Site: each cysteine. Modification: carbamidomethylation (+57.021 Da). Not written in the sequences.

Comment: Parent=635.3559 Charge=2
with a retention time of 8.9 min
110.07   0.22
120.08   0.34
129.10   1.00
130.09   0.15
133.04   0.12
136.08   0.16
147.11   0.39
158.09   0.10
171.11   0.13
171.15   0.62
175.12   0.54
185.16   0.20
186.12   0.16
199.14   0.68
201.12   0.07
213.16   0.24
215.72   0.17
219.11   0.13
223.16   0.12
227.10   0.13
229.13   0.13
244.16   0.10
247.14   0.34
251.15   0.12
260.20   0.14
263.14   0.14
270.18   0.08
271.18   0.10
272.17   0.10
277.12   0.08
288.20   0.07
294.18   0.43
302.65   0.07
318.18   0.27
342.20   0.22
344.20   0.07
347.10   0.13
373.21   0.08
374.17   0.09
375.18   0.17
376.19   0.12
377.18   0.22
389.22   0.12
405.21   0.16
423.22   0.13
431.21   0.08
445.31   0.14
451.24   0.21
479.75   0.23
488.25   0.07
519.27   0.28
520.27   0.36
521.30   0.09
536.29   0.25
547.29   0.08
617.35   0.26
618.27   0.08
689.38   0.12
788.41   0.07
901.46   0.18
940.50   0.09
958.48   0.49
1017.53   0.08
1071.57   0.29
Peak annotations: 147.11 is y1+ +K, 445.31 is y4+ +GIK, 689.38 is y6+ +EN[Deamidated], 901.46 is y8+ +PD, 451.24 is y8++, 958.48 is y9+ +G, 479.75 is y9++, 1071.57 is y10+ +I, 536.29 is y10++, 199.14 is b2+ +VV, 129.10 is y1-H2O+, 130.09 is y1-NH3+, 171.15 is a2+, 270.18 is int VIG
Peptide candidates: {"VVIGPDEN[Deamidated]GIKK": "98%"}
Modified residues: deamidation on N8
Formula: C56H96N14O19
Matched intensity: 38%
Backbone bonds with an ion: 6 of 11
Species: Brachypodium distachyon

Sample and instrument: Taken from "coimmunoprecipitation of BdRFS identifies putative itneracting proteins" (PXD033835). The sample is from Brachypodium distachyon. Digestion: trypsin. Fragmentation was carried out by HCD, with Q Exactive HF as the instrument.